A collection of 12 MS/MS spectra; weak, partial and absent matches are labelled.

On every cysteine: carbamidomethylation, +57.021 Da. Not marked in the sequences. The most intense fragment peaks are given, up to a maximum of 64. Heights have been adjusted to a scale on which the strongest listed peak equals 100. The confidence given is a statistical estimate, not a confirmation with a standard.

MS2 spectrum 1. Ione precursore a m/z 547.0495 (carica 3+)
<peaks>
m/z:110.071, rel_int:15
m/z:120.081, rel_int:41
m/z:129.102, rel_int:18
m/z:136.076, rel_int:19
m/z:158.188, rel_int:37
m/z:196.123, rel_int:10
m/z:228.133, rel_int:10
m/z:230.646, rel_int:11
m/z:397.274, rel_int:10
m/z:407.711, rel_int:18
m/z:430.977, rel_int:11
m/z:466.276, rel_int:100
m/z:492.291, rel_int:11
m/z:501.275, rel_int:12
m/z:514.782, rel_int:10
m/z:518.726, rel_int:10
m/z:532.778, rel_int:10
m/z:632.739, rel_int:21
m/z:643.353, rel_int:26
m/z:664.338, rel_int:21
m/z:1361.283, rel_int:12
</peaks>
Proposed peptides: no confident match
Observed mass: 1638.127 Da

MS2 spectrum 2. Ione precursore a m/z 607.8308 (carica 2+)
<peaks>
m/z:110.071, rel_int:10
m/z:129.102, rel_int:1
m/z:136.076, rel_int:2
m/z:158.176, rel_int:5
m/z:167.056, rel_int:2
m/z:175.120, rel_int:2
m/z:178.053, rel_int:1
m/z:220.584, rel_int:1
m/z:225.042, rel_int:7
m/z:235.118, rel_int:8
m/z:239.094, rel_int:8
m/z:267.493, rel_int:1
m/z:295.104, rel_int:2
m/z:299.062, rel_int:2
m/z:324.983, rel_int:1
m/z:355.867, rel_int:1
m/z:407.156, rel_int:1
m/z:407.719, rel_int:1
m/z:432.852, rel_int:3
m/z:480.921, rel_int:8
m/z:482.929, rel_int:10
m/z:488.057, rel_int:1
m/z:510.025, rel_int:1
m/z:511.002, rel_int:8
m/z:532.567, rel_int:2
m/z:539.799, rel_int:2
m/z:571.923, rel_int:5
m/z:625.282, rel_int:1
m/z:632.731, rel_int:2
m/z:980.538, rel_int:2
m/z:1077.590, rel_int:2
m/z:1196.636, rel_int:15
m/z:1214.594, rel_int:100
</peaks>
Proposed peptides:
1) HPTTGQILGYK - 0.50
Observed mass: 1213.647 Da
Ion assignments:
110.071  imm H
129.102  y1-H2O
136.076  imm Y
235.118  b2
980.538  y9
1077.590  y10

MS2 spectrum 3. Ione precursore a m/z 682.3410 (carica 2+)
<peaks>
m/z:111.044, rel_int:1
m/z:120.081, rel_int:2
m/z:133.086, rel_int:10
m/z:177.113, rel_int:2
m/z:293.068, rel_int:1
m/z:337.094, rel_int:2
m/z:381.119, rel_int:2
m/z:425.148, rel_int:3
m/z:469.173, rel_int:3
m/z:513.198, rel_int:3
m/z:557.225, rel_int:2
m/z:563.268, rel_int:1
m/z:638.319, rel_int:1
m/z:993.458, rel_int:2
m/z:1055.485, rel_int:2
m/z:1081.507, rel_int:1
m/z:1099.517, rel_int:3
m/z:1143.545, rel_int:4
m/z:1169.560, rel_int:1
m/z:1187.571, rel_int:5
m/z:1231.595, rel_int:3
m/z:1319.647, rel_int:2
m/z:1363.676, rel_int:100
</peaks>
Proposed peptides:
1) ITRNVTCQDTR - 0.60
Observed mass: 1362.667 Da
Ion assignments:
993.458  y8
1363.676  prec

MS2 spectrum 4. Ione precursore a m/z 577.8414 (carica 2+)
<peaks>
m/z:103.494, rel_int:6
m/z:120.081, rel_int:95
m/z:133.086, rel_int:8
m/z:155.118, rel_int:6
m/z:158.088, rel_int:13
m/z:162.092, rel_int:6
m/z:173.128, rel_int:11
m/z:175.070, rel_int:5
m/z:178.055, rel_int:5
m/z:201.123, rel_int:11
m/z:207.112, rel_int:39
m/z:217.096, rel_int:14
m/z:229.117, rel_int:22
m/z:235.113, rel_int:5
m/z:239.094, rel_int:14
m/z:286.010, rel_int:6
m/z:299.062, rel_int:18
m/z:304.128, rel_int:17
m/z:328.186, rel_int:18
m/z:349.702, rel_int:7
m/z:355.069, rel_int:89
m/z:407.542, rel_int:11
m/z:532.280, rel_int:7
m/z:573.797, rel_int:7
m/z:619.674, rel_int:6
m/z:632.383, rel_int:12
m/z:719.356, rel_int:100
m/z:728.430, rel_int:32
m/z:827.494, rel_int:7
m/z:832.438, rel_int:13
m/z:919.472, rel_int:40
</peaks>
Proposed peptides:
1) DIVVPSLNVAK - 0.70
Observed mass: 1153.668 Da
Ion assignments:
201.123  a2
229.117  b2
328.186  b3
728.430  y7
827.494  y8

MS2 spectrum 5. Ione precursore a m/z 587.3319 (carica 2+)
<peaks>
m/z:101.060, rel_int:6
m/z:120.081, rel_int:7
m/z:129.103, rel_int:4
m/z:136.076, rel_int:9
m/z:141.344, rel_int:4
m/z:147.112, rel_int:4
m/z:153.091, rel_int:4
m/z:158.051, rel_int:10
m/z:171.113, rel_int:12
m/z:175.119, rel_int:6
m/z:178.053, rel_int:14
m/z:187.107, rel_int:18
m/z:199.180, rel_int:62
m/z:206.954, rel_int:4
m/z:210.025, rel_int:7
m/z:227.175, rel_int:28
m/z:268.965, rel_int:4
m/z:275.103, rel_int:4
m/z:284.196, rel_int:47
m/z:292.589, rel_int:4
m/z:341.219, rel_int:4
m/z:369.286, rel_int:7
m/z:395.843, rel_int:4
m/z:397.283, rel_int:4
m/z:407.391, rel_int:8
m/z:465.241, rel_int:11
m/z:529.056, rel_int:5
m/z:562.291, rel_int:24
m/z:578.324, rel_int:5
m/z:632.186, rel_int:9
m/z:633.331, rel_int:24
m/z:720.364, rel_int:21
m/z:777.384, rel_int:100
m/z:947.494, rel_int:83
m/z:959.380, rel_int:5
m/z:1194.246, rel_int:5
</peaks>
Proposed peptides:
1) LLGLGSASGSVGR - 0.98
Elemental formula: C49H88N16O17
Observed mass: 1172.649 Da
Ion assignments:
171.113  LG internal
175.119  y1
187.107  SV internal
199.180  a2
227.175  b2
284.196  b3
341.219  LGLG internal
369.286  a4
397.283  b4
465.241  y11-H2O²⁺
562.291  y6
578.324  prec-H2O²⁺
633.331  y7
720.364  y8
777.384  y9
947.494  y11

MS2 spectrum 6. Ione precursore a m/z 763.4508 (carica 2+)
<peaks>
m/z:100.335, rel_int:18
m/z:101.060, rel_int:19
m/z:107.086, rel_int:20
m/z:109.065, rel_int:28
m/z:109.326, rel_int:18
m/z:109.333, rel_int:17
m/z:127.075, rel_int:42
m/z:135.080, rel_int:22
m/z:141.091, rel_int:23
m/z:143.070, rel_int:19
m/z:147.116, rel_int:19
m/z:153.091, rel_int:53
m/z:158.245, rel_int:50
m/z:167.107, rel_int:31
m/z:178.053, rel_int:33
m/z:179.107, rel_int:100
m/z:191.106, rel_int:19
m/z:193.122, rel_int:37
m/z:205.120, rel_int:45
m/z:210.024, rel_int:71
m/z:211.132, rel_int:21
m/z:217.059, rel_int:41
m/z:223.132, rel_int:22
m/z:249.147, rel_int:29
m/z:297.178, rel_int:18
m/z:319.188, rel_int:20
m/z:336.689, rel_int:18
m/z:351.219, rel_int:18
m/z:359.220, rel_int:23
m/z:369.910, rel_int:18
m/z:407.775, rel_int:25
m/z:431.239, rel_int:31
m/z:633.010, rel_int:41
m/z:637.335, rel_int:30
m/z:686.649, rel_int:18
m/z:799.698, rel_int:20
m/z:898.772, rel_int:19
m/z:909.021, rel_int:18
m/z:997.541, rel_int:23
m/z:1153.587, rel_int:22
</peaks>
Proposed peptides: unassigned
Observed mass: 1524.887 Da

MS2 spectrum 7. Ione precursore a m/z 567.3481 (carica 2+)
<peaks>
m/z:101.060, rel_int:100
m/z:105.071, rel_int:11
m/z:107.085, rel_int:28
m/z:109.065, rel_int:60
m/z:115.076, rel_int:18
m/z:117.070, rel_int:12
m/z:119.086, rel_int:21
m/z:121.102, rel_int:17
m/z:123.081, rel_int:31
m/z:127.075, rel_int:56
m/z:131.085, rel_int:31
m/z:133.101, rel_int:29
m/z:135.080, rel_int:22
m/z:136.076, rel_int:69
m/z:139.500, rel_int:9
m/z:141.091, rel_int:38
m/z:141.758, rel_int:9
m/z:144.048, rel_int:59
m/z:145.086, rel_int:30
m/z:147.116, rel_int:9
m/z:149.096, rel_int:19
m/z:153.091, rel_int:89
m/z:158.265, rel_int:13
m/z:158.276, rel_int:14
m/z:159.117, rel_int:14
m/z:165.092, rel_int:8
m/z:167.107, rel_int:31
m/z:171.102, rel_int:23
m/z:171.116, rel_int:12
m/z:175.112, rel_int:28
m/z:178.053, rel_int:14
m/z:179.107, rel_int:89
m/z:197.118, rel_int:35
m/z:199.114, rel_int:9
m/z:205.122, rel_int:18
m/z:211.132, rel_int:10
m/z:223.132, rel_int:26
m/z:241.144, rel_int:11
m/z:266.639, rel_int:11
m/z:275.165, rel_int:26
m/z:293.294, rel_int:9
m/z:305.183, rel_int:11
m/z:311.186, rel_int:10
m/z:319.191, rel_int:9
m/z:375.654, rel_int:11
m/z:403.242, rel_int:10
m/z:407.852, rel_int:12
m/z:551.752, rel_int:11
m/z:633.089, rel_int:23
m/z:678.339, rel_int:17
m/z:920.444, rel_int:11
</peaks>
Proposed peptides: unidentified
Observed mass: 1132.682 Da

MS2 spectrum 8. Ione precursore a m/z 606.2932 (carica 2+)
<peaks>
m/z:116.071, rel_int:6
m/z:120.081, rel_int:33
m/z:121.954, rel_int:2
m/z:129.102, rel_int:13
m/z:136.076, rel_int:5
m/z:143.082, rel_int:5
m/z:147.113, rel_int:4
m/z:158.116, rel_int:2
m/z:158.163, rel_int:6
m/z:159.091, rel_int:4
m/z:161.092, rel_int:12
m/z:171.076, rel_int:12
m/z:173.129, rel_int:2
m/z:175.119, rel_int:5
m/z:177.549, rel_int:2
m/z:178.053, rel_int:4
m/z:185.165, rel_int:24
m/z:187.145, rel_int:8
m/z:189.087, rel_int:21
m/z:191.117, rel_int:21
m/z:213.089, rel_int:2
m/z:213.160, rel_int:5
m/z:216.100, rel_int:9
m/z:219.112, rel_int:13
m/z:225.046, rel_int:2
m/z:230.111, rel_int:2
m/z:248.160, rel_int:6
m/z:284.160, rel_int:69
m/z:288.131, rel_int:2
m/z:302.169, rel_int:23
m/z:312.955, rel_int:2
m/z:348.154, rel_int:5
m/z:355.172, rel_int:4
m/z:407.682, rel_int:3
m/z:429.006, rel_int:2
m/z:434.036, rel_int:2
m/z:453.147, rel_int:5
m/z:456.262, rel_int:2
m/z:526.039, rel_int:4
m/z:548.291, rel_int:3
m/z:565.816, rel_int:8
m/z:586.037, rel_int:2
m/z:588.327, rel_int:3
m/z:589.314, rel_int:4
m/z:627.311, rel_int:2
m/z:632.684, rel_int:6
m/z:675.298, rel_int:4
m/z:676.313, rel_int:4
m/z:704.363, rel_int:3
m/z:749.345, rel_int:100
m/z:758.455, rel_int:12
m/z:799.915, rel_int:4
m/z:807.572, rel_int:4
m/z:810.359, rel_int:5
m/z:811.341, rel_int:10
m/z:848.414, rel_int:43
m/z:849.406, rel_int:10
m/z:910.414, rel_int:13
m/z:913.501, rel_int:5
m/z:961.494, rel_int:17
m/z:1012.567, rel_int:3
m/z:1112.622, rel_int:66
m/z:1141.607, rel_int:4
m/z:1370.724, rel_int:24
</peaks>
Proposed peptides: unassigned
Observed mass: 1210.572 Da

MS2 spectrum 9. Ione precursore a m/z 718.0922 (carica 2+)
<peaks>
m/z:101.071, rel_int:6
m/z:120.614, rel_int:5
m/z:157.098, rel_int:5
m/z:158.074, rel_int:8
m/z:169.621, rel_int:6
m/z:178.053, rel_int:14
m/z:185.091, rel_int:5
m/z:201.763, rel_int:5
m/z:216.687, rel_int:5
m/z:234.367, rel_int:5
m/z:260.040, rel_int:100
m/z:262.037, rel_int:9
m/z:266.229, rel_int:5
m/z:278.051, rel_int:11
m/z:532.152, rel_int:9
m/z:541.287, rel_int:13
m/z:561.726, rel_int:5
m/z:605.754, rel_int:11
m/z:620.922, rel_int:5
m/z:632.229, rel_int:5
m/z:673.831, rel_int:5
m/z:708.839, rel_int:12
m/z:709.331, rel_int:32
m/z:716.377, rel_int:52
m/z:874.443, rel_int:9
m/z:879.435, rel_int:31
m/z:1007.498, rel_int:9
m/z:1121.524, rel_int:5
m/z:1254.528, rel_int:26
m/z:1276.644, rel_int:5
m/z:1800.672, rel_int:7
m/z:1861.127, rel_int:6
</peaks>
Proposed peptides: no peptide assigned
Observed mass: 1434.170 Da

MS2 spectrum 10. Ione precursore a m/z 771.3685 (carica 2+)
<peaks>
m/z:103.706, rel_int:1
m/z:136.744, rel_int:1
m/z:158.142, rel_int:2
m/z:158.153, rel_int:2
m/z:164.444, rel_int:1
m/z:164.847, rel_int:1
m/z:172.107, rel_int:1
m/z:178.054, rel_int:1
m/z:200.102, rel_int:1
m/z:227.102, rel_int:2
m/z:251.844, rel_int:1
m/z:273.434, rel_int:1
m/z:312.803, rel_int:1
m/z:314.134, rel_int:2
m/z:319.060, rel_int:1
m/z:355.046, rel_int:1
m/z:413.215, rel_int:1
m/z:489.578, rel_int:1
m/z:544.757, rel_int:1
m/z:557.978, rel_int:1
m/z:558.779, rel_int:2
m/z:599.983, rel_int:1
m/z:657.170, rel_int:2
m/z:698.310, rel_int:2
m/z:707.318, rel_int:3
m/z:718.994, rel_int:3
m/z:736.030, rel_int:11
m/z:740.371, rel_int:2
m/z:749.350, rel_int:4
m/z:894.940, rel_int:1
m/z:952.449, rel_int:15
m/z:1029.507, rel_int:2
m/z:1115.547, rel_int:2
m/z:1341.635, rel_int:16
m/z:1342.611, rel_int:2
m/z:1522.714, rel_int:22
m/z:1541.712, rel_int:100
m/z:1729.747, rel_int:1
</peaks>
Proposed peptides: no reliable match
Observed mass: 1540.722 Da

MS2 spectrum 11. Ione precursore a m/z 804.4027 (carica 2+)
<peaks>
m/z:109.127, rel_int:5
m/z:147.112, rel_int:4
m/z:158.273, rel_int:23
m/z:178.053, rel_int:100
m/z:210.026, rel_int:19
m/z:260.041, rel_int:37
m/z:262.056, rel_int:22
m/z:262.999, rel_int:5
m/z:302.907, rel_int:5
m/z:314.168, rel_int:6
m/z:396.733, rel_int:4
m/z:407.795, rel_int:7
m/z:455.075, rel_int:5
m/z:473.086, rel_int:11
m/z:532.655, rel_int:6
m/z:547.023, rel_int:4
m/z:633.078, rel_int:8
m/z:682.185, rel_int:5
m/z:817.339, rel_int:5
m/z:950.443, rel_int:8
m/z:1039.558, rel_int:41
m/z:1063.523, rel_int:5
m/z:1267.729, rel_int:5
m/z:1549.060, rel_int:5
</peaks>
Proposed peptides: none found
Observed mass: 1606.791 Da

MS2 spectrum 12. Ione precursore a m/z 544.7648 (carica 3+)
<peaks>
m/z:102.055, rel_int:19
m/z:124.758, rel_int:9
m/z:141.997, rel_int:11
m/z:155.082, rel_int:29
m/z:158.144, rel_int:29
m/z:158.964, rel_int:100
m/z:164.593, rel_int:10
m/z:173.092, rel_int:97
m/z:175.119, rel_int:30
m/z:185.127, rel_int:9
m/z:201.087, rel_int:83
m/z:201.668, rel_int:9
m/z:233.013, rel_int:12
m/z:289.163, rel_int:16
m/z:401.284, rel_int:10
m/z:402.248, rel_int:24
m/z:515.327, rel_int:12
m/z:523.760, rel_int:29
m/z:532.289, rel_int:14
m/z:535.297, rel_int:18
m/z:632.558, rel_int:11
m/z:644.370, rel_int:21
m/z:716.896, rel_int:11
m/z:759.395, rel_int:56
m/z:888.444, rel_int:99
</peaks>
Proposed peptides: unidentified
Observed mass: 1631.273 Da

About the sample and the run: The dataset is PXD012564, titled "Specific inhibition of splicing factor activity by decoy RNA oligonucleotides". Sample: Homo sapiens. Digestion: trypsin. Note that the instrument was Q Exactive. Charge deconvolution was applied to those fragments whose charge was readable.